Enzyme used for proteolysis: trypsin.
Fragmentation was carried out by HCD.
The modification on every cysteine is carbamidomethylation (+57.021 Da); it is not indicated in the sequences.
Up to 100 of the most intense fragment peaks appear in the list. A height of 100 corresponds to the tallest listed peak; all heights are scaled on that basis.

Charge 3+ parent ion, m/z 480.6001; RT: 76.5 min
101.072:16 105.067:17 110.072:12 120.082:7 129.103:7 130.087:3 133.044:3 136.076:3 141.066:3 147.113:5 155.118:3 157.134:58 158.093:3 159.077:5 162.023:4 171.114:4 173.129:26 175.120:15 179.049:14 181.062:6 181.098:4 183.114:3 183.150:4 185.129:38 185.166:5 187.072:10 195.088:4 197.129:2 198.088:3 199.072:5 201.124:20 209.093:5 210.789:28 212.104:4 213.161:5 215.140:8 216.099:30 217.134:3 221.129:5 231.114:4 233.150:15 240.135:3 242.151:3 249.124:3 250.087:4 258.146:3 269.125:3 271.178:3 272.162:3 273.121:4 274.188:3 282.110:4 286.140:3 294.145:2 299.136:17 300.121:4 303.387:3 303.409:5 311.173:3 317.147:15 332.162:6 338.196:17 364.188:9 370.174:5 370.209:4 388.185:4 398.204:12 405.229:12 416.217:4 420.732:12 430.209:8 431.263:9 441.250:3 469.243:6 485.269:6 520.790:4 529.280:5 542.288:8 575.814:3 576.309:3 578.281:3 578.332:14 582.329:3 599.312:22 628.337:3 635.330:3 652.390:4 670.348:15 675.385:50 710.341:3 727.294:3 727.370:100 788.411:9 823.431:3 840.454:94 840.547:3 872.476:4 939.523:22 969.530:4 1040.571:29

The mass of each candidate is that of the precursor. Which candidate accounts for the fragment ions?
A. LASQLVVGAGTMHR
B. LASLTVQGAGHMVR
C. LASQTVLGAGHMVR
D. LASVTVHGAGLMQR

Option C.

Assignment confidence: confident, 99%
Identified fragments:
Q immonium: 101.072
H immonium: 110.072
internal-AS-18: 141.066
a2: 157.134
y1-17: 158.093
internal-AS: 159.077
internal-LG: 171.114
internal-TV-28: 173.129
y1: 175.120
internal-TV-18: 183.114
b2: 185.129
internal-VL-28: 185.166
internal-GH: 195.088
internal-SQ-18: 198.088
internal-TV: 201.124
internal-VL: 213.161
internal-SQ: 216.099
internal-LGA: 242.151
b3: 272.162
y2: 274.188
internal-SQT-18: 299.136
internal-SQT: 317.147
y7^2: 364.188
internal-ASQT: 388.185
y3: 405.229
internal-SQTV: 416.217
y8^2: 420.732
y10^2: 520.790
y4: 542.288
y11-18^2: 575.814
y11-17^2: 576.309
b6-18: 582.329
y5: 599.312
y12^2: 628.337
y6: 670.348
y7-17: 710.341
y7: 727.370
y8-17: 823.431
y8: 840.454
y9: 939.523
y10: 1040.571